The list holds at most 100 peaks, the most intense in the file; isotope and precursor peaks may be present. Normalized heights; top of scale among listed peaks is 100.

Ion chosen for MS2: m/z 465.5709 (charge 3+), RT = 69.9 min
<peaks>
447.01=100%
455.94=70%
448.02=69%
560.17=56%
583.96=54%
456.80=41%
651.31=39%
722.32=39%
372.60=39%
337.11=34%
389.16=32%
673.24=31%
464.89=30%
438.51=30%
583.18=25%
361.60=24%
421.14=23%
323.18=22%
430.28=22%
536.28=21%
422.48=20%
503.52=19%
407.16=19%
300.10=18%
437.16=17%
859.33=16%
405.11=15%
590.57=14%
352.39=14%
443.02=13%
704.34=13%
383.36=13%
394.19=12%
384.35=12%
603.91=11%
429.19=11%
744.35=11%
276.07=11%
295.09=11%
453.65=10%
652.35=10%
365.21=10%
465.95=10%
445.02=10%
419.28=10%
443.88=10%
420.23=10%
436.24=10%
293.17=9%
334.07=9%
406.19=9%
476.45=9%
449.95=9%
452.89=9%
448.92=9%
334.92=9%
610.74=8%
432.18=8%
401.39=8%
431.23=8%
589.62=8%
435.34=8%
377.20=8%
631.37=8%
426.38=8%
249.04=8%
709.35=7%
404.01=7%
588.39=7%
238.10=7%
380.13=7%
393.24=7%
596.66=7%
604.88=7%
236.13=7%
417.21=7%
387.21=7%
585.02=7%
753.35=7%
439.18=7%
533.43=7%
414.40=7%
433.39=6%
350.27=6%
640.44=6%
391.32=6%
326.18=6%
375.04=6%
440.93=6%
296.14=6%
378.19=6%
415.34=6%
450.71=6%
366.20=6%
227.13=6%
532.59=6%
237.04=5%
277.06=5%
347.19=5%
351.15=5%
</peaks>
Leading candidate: VM[+15.9949]TDPIADFLTR
Reliability: probable
Formula: C61H99N15O20S | Error: -0.2 ppm | Cleavages seen: 6 of 11 | Precursor neutral mass: 1393.691 Da | Order taken from the database: V1-I6
Explained peaks:
276.07	y2 +TR
389.16	y3 +L
536.28	y4 +F
651.31	y5 +D
722.32	y6 +A
361.60	y6^2
673.24	b6
337.11	b6^2
744.35	b7 +A
372.60	b7^2
859.33	b8 +D
430.28	b8^2
610.74	b11^2 +FLT
560.17	b5 or b10^2
652.35	y5 13C

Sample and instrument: Peptides were produced with trypsin as the protease. Instrument: LTQ Orbitrap Velos, CID. Fragment tolerance: 0.5 m/z.